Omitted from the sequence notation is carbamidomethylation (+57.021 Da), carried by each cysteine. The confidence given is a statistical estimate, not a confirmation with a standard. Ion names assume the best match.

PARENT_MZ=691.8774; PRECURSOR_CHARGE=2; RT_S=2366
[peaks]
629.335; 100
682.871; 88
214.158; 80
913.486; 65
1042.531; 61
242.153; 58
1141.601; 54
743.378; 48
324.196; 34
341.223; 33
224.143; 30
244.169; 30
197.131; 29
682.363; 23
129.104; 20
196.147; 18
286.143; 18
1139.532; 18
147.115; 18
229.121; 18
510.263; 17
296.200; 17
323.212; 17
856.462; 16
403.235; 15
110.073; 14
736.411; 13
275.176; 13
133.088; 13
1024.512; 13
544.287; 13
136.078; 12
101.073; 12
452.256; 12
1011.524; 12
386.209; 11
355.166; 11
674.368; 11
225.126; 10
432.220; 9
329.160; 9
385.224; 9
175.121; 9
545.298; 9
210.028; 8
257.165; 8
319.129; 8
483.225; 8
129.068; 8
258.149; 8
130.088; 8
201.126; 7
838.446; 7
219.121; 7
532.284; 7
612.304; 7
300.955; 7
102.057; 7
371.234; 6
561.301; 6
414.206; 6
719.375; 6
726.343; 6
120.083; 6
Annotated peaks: y1 +K (147.115) | y2 +Q (275.176) | y3 +Q (403.235) | y4 +E (532.284) | y5 +P (629.335) | y6 +N (743.378) | y7 +L (856.462) | y8 +G (913.486) | y9 +E (1042.531) | y10 +V (1141.601) | b2 +QL (242.153) | b3 +V (341.223) | y1-H2O (129.104) | y1-NH3 (130.088) | y2-H2O (257.165) | y2-NH3 (258.149) | y3-H2O (385.224) | y3-NH3 (386.209) | y5-NH3 (612.304) | y7-H2O (838.446) | y9-H2O (1024.512) | b2-H2O (224.143) | b2-NH3 (225.126) | b3-H2O (323.212) | b3-NH3 (324.196) | b4-H2O (452.256) | b5-NH3 (510.263) | b7-H2O (736.411) | a1 (101.073) | a2 (214.158) | precursor-H2O^2 (682.871) | int. VE-CO (201.126) | int. VE (229.121) | int. VEG (286.143) | int. PEQ (355.166) | int. EGLN (414.206) | int. PEQQ (483.225) | immonium E (102.057)
Possible sequences: {"QLVEGLNPEQQK": 0.99}
Mods: none
Monoisotopic mass: 1381.7201 Da
Mass error: +14.5 ppm
Intensity explained: 75%
Cleavages seen: 10 of 11
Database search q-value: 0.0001
From protein: ATP-dependent DNA helicase (pcrA, A0A2X0S2N2)
Species: Brochothrix thermosphacta

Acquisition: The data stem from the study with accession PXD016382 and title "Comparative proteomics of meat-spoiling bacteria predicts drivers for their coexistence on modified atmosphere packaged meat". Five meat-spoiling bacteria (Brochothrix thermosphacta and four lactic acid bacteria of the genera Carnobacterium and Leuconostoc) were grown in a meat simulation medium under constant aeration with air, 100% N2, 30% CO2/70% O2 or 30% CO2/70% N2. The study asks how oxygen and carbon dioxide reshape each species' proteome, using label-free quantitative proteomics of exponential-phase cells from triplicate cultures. The enzyme used for digestion was trypsin. Fragmentation by HCD; spectra measured on Q Exactive HF-X.